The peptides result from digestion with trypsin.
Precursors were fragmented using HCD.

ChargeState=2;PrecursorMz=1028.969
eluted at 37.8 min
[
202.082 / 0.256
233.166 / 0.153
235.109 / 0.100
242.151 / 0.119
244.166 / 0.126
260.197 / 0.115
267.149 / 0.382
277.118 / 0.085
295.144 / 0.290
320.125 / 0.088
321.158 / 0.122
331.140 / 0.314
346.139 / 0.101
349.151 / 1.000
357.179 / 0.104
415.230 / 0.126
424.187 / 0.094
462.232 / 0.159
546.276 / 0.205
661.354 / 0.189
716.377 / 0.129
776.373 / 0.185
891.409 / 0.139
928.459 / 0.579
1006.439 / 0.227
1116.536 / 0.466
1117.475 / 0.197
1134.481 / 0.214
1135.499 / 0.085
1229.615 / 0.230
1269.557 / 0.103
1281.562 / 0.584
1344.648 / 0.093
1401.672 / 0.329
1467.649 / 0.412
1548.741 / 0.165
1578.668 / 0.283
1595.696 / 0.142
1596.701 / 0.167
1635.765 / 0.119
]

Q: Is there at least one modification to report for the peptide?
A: No.

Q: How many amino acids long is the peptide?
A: The peptide has 17 residues.

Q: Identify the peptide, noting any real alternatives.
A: NSFIQWFQDDDSNAELK, 99%

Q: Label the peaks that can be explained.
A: 202.082 -> b2, 235.109 -> internal-SF, 242.151 -> internal-IQ, 260.197 -> y2, 321.158 -> a3, 331.140 -> b3-H2O, 349.151 -> b3, 462.232 -> b4, 661.354 -> y6, 776.373 -> b6, 891.409 -> y8, 1006.439 -> y9, 1117.475 -> y10-NH3, 1134.481 -> y10, 1281.562 -> b10, 1467.649 -> y12, 1578.668 -> y13-NH3, 1595.696 -> y13, 1596.701 -> y13 isotope

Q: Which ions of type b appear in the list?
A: b2, b3, b4, b6 and b10.

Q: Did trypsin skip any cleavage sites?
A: Zero.

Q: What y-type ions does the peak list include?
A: y2, y6, y8, y9, y10, y12 and y13.